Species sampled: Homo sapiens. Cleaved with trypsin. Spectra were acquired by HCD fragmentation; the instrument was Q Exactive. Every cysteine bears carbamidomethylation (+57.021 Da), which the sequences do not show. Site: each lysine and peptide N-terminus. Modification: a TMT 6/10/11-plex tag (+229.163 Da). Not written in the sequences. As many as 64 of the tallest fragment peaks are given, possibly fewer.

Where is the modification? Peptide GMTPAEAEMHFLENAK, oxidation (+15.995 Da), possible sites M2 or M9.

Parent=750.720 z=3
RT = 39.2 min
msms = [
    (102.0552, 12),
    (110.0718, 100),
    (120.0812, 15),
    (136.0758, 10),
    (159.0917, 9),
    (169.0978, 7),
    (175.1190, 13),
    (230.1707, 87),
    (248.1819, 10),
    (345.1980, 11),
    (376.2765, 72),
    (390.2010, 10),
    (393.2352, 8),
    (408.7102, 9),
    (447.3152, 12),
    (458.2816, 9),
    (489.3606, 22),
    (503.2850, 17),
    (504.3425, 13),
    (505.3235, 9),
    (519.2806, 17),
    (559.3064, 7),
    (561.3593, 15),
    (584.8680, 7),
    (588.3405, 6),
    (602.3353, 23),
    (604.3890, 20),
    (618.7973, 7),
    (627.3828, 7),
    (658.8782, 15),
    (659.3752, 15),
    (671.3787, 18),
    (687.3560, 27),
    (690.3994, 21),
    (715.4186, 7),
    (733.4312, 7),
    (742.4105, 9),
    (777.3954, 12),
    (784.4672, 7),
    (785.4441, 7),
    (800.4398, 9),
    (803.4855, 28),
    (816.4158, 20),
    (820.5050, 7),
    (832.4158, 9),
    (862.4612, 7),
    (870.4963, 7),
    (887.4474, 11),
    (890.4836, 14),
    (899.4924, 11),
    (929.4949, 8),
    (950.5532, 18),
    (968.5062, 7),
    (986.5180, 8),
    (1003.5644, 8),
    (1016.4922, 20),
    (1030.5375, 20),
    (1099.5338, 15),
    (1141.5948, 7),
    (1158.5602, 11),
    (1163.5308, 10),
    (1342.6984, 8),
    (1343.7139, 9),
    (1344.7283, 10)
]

The evidence from b3 at 519.2806, b6 at 816.4158 and b8 at 1016.4922 fits M9 and not M2. The site turns out to be M9: GMTPAEAEM[Oxidation]HFLENAK.

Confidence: 0.90
Peak annotations: {"102.0552": "Imm-E", "110.0718": "Imm-H", "120.0812": "Imm-F", "230.1707": "tag ion", "376.2765": "y1", "390.2010": "internal FLE", "447.3152": "y2", "519.2806": "b3", "561.3593": "y3", "690.3994": "y4", "803.4855": "y5", "816.4158": "b6", "887.4474": "b7", "950.5532": "y6", "1016.4922": "b8", "1099.5338": "b9-CH4SO", "1163.5308": "b9"}